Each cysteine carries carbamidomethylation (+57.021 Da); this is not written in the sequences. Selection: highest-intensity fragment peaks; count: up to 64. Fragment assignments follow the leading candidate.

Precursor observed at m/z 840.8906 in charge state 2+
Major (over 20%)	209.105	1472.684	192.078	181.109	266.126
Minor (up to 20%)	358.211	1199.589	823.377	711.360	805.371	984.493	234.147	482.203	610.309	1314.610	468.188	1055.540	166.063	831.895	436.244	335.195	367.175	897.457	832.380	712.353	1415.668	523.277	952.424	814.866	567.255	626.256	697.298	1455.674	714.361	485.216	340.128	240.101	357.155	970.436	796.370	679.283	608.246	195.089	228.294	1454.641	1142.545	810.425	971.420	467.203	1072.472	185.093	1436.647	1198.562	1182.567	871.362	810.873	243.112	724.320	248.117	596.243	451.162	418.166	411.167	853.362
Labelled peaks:
y2 +SK: 234.147
y3 +T: 335.195
y4 +T: 436.244
y5 +S: 523.277
y6 +S: 610.309
y7 +T: 711.360
y8 +V: 810.425
y9 +S: 897.457
y10 +S: 984.493
y11 +A: 1055.540
y13 +GS: 1199.589
y14 +D: 1314.610
y15 +T: 1415.668
y16 +G: 1472.684
y17(2+) +H: 805.371
b2 +AH: 209.105
b3 +G: 266.126
b4 +T: 367.175
b5 +D: 482.203
b7 +GS: 626.256
b8 +A: 697.298
b10 +SS: 871.362
b11 +V: 970.436
b16(2+): 724.320
y13-NH3: 1182.567
y17-H2O(2+): 796.370
b3-H2O: 248.117
b7-H2O: 608.246
b8-H2O: 679.283
b11-H2O: 952.424
a2: 181.109
precursor-H2O(2+): 831.895
precursor-NH3(2+): 832.380
int. HG: 195.089
int. HGTD: 411.167
Top candidate: AHGTDGSASSVTSSTTSK, 99%
Mods: none
Elemental formula: C65H109N21O31
Precursor error: +4.1 ppm
Cleavages seen: 15 of 17
Taxon: Bombyx mori
Observed mass: 1679.767 Da
Stretches of unproven order: G6-S7, S17-K18

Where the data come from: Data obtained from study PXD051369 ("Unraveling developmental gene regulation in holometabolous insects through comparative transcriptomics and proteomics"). The origin of the sample is Bombyx mori. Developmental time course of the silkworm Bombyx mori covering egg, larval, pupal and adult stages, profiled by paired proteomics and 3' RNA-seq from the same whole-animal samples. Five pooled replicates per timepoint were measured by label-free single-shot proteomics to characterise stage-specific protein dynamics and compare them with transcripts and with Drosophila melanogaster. Sample conditions: material: whole animal; time: egg, freshly laid (white); stage: egg. Digestion protease: trypsin. Data were collected with HCD fragmentation on Orbitrap Exploris 480.